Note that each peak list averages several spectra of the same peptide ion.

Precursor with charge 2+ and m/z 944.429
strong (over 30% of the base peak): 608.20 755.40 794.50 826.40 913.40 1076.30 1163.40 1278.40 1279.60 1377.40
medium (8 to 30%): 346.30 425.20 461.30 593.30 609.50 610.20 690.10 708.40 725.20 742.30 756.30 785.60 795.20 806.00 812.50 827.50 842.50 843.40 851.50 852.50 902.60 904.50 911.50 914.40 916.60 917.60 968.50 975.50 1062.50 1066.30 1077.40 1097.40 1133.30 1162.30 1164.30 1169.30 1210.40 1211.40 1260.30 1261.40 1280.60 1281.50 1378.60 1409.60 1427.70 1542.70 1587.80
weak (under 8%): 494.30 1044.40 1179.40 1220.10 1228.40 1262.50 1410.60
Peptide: GENPLVDSYSAFFDNGR (high)
PTMs: none | Chemical formula: C83H118N22O29 | Monoisotopic mass: 1886.8435 Da | Matched intensity: 72% | Species: Escherichia coli
Explained peaks: {"346.30": "y3", "461.30": "y4", "608.20": "y5", "755.40": "y6", "826.40": "y7", "913.40": "y8", "1076.30": "y9", "1163.40": "y10", "1278.40": "y11", "1377.40": "y12", "1587.80": "y14", "794.50": "y14^2", "851.50": "y15^2", "610.20": "b6", "725.20": "b7", "812.50": "b8", "975.50": "b9", "1062.50": "b10", "1133.30": "b11", "1427.70": "b13", "1542.70": "b14", "494.30": "b5-17", "593.30": "b6-17", "708.40": "b7-17", "795.20": "b8-17", "1044.40": "b10-18", "1409.60": "b13-18", "756.30": "y6 M+1", "827.50": "y7 M+1", "914.40": "y8 M+1", "1077.40": "y9 M+1", "1164.30": "y10 M+1", "1279.60": "y11 M+1", "1378.60": "y12 M+1"}

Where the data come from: The sample material stems from Escherichia coli. Fragmented by CID. Fragment tolerance: 0.5 m/z.